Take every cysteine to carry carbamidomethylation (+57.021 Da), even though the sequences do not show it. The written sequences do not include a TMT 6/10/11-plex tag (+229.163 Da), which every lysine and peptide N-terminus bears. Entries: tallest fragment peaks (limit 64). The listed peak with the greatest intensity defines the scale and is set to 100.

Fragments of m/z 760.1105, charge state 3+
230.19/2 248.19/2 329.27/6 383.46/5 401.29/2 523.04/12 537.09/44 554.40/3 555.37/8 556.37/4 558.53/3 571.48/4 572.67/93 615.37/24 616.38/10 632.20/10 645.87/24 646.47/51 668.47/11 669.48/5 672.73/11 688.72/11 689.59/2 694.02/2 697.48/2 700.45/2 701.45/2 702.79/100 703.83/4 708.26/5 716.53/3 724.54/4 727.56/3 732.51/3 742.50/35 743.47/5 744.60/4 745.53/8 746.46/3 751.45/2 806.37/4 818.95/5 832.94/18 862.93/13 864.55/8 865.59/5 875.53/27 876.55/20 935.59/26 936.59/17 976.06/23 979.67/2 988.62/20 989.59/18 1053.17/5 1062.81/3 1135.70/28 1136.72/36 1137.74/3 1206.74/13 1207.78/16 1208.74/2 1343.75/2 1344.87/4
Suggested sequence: VPELPVAHAFLLFPTIER (99%)
Modifications: only the fixed ones; Elemental formula: C107[13C]4H173N24[15N]O26; Bond coverage: 10 of 17; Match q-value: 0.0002; Organism: Mus musculus; Order not shown by the fragments: P2-E3, P5-V6, L12-F13, P14-R18
Fragment assignments: 702.79 is b11++, 572.67 is b9++, 537.09 is b8++, 1135.70 is y9, 875.53 is y7, 935.59 is b7, 645.87 is b10++, 615.37 is y5, 988.62 is y8, 832.94 is b13++, 936.59 is b7 isotope, 862.93 is y15++, 1206.74 is y10, 668.47 is b4, 672.73 is y11++, 616.38 is y5 isotope, 864.55 is b6, 555.37 is b3, 329.27 is b1, 865.59 is b6 isotope, 669.48 is b4 isotope, 556.37 is b3 isotope, 1343.75 is y11

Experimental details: The material is from Mus musculus. Sample conditions: strain: NIH3T3; material: cell lysate; extract: biotinylated 20(S)-hydroxycholesterol probe pulldown; method: TMT6plex labelling, real-time search. The proteins had been digested by trypsin. These are CID spectra. Fragment tolerance: 0.5 m/z.